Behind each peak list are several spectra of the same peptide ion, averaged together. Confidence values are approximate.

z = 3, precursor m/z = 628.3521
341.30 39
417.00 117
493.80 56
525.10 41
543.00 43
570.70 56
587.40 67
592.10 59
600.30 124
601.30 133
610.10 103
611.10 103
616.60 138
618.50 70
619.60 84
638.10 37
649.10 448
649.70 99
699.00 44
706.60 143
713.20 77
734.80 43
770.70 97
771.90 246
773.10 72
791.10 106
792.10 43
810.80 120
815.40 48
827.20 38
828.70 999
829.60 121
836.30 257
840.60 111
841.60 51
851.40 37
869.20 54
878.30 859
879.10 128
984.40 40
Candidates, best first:
1. KVLMDGVRPSSPEALVGK: firm
Mods: none
Matched intensity: 58%
Bonds covered: 10 of 17
Source protein: Complement C3 (C3, P01026)
Protein positions: 305-322
Labelled peaks:
m/z 341.30: b_3
m/z 587.40: b_5
m/z 616.60: y_6
m/z 649.10: y_13++
m/z 699.00: b_13++
m/z 706.60: y_14++
m/z 771.90: y_15++
m/z 791.10: b_15++
m/z 828.70: y_16++
m/z 840.60: b_16++
m/z 878.30: y_17++
m/z 984.40: y_10

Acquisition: The sample was obtained from Rattus norvegicus. Spectra were acquired by CID fragmentation. Low-resolution MS/MS; allow 0.5 m/z on fragment masses.